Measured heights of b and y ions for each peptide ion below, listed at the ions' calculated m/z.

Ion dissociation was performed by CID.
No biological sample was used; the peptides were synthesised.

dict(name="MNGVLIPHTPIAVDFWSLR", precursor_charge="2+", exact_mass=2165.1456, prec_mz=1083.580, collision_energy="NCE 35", ions=[(515.26,1,"b5"),(628.35,2,"b6"),(708.38,10,"y5"),(769.91,5,"y13²⁺"),(823.41,2,"y6"),(826.45,2,"y14²⁺"),(862.46,2,"b8"),(882.99,1,"y15²⁺"),(961.04,2,"y17²⁺"),(963.51,7,"b9"),(993.52,2,"y8"),(1203.65,19,"y10"),(1304.70,7,"y11"),(1343.75,1,"b13"),(1441.76,2,"y12"),(1458.78,6,"b14"),(1538.81,100,"y13"),(1651.90,4,"y14"),(1764.98,1,"y15")])

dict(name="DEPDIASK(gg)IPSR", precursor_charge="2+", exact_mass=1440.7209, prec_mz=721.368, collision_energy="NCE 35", ions=[(245.08,2,"b2"),(342.13,1,"b3"),(359.20,37,"y3"),(436.75,1,"y7²⁺"),(457.16,3,"b4"),(472.29,16,"y4"),(493.29,2,"y8²⁺"),(542.27,4,"b9²⁺"),(570.24,8,"b5"),(590.80,7,"b10²⁺"),(599.33,100,"y10²⁺"),(641.28,7,"b6"),(663.85,11,"y11²⁺"),(714.43,5,"y5"),(801.46,22,"y6"),(872.49,29,"y7"),(970.45,6,"b8"),(985.58,4,"y8"),(1083.53,23,"b9"),(1100.61,1,"y9"),(1197.66,3,"y10")])

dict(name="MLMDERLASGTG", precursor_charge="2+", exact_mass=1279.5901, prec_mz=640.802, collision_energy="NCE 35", ions=[(234.11,5,"y3"),(245.13,15,"b2"),(321.14,14,"y4"),(331.19,4,"y7²⁺"),(376.17,8,"b3"),(388.68,2,"b6²⁺"),(392.18,6,"y5"),(395.71,4,"y8²⁺"),(445.22,4,"b7²⁺"),(453.22,3,"y9²⁺"),(491.20,15,"b4"),(505.26,13,"y6"),(518.74,21,"y10²⁺"),(524.25,13,"b9²⁺"),(552.76,11,"b10²⁺"),(575.28,13,"y11²⁺"),(603.29,45,"b11²⁺"),(620.24,28,"b5"),(661.36,10,"y7"),(776.34,21,"b6"),(790.41,21,"y8"),(889.43,23,"b7"),(905.43,35,"y9"),(960.46,100,"b8"),(1036.47,51,"y10"),(1047.50,40,"b9"),(1104.52,13,"b10"),(1149.56,3,"y11")])

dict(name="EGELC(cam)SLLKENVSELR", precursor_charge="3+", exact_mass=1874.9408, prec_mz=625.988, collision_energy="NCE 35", ions=[(288.20,11,"y2"),(302.18,2,"y5²⁺"),(316.11,2,"b3"),(359.20,2,"y6²⁺"),(417.25,13,"y3"),(423.72,2,"y7²⁺"),(429.20,4,"b4"),(487.77,26,"y8²⁺"),(504.28,100,"y4"),(515.77,6,"b9²⁺"),(544.31,24,"y9²⁺"),(580.29,5,"b10²⁺"),(589.23,4,"b5"),(600.85,18,"y10²⁺"),(603.35,27,"y5"),(637.31,5,"b11²⁺"),(644.37,55,"y11²⁺"),(676.26,2,"b6"),(686.84,9,"b12²⁺"),(717.39,20,"y6"),(724.38,57,"y12²⁺"),(730.36,2,"b13²⁺"),(780.92,20,"y13²⁺"),(789.34,3,"b7"),(794.88,3,"b14²⁺"),(845.45,9,"y14²⁺"),(846.43,17,"y7"),(873.96,2,"y15²⁺"),(902.43,5,"b8")])

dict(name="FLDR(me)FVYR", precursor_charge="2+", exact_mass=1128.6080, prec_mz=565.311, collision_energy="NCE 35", ions=[(175.12,10,"y1"),(261.16,3,"b2"),(338.18,6,"y2"),(347.19,1,"b5²⁺"),(376.19,4,"b3"),(377.72,100,"y5²⁺"),(435.24,6,"y6²⁺"),(437.25,7,"y3"),(491.78,3,"y7²⁺"),(546.30,5,"b4"),(584.32,26,"y4"),(693.37,3,"b5"),(792.44,25,"b6"),(869.46,2,"y6"),(955.50,34,"b7")])

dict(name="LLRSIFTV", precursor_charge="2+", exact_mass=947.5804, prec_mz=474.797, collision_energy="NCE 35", ions=[(219.13,54,"y2"),(227.18,6,"b2"),(361.71,1,"y6²⁺"),(366.20,26,"y3"),(383.28,13,"b3"),(416.26,96,"b7²⁺"),(418.26,2,"y7²⁺"),(566.32,4,"y5"),(583.39,49,"b5"),(722.42,21,"y6"),(730.46,100,"b6"),(831.51,63,"b7"),(835.50,2,"y7")])